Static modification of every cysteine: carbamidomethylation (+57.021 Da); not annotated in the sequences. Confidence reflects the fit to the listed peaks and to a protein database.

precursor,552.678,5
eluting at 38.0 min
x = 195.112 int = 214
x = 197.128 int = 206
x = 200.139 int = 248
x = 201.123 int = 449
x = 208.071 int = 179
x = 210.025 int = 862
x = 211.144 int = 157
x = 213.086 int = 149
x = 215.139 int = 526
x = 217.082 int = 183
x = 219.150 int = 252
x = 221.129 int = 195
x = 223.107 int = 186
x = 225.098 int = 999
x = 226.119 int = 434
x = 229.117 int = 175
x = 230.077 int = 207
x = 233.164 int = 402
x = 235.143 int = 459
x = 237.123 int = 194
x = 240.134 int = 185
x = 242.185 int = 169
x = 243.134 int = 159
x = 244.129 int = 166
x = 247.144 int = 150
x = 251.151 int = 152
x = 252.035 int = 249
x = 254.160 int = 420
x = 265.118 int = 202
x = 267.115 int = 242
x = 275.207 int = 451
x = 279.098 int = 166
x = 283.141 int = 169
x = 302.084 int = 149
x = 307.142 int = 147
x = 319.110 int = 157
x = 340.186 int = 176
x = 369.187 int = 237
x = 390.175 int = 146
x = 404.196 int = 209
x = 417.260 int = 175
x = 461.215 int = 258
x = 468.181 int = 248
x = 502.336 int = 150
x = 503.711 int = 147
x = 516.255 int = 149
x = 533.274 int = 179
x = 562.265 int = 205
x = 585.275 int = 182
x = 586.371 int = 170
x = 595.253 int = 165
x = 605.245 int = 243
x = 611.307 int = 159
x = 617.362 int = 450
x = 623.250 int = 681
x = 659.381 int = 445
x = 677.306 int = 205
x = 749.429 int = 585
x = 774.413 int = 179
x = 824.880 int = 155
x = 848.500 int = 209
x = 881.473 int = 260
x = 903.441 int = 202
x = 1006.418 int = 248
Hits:
1) HSSSSHPLEGVDKQFLETYDNIKK, high, 90%
Elemental formula: C121H187N33O41; Intensity explained: 24%; Bonds covered: 6 of 23; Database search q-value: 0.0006; Source protein: Tyrosine-protein phosphatase (ptpn3.S, Q6GPK7); Protein positions: 469-492
Identified fragments:
mz,ion
225.098,b2
275.207,y2
340.186,int PLE
468.181,b5-H2O
502.336,y4
595.253,a6
605.245,b6-H2O
611.307,int PLEGVD
617.362,y5
623.250,b6
881.473,y7

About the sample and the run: Source organism: Xenopus laevis. Proteins were digested with trypsin. The spectra were recorded on Q Exactive.